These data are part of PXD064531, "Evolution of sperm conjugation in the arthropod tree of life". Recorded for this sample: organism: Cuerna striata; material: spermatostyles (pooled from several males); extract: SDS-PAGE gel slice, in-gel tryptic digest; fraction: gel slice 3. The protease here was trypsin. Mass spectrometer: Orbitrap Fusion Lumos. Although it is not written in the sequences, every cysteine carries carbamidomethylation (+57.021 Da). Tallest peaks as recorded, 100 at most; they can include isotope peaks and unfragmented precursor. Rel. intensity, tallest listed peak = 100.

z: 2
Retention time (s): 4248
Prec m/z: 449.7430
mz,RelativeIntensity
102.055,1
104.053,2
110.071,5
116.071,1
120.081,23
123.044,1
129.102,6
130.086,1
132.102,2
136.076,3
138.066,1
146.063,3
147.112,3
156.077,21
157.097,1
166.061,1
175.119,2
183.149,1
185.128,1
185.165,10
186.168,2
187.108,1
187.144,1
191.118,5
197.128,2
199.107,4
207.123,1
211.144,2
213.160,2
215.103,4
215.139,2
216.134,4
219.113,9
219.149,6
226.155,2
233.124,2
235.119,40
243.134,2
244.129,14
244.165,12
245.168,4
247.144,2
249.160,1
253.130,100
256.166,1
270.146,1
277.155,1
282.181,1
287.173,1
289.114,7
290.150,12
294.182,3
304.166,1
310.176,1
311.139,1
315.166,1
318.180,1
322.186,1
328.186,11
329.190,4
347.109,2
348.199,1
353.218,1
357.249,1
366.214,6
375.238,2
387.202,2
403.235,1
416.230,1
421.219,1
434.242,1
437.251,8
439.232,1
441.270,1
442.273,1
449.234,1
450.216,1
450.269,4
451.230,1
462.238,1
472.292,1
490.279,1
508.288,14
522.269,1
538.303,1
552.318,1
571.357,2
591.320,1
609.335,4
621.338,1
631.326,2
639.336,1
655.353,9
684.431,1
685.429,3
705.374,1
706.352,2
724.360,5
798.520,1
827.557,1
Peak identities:
110.071  imm H
120.081  imm F
129.102  int(GV-CO)
138.066  y1-H2O
156.077  y1
157.097  int(GV)
183.149  int(LP-CO)
185.128  int(AL)
191.118  int(FA-CO)
211.144  int(LP)
216.134  a3
219.113  int(FA)
219.149  int(VF-CO)
235.119  y2-H2O
244.129  b3
247.144  int(VF)
253.130  y2
256.166  int(AAL)
282.181  int(ALP)
290.150  int(FAA)
304.166  int(GVF)
318.180  int(VFA)
353.218  int(AALP)
366.214  y3
403.235  int(FAAL)
434.242  a5
437.251  y4
462.238  b5
508.288  y5
655.353  y6
Call: SGVFAALPH
Certainty: 0.99
Modifications: none
Elemental formula: C42H63N11O11
Monoisotopic mass: 897.4709 Da
Error: +0.7 ppm
Bond coverage: 6 of 8
Observed mass: 897.471 Da
Peptide ends: one end was not made by the enzyme
Order not shown by the fragments: S1-V3